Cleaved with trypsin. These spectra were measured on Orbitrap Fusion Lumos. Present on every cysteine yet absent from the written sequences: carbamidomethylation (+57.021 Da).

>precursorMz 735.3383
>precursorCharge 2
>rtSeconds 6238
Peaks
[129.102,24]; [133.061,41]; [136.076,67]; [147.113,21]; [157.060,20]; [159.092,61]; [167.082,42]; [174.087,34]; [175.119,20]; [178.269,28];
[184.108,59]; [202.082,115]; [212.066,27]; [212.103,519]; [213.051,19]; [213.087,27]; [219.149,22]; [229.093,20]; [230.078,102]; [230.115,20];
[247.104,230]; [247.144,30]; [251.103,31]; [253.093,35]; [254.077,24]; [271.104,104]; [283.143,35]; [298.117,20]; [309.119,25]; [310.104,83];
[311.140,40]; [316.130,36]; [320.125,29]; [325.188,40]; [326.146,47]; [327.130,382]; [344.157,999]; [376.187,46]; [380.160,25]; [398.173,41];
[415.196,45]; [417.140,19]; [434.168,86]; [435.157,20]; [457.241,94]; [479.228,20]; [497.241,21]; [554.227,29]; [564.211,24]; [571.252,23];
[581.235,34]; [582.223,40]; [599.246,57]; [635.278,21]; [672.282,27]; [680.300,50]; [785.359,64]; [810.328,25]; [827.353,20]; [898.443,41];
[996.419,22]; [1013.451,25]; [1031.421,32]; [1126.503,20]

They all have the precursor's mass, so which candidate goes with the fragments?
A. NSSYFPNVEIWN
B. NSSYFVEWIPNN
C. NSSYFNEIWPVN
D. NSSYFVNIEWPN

B

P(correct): 99%
Peaks accounted for: 344.157 -> y3; 212.103 -> internal PN; 327.130 -> y3-NH3; 247.104 -> y2; 202.082 -> b2; 271.104 -> b3-H2O; 230.078 -> y2-NH3; 457.241 -> y4; 434.168 -> b4-H2O; 136.076 -> Y immonium; 159.092 -> W immonium; 184.108 -> internal PN-CO; 599.246 -> b5; 680.300 -> b6-H2O; 326.146 -> y3-H2O; 376.187 -> internal FVE; 415.196 -> internal VEW; 133.061 -> y1; 398.173 -> internal SYF; 311.140 -> internal YF; 582.223 -> b5-NH3; 325.188 -> internal IPN; 316.130 -> internal EW; 283.143 -> internal YF-CO; 581.235 -> b5-H2O; 174.087 -> a2; 251.103 -> internal SY; 247.144 -> internal FV; 810.328 -> b7-NH3; 380.160 -> internal SYF-H2O; 571.252 -> a5; 219.149 -> internal FV-CO; 497.241 -> internal SYFV; 827.353 -> b7; 229.093 -> y2-H2O; 298.117 -> internal EW-H2O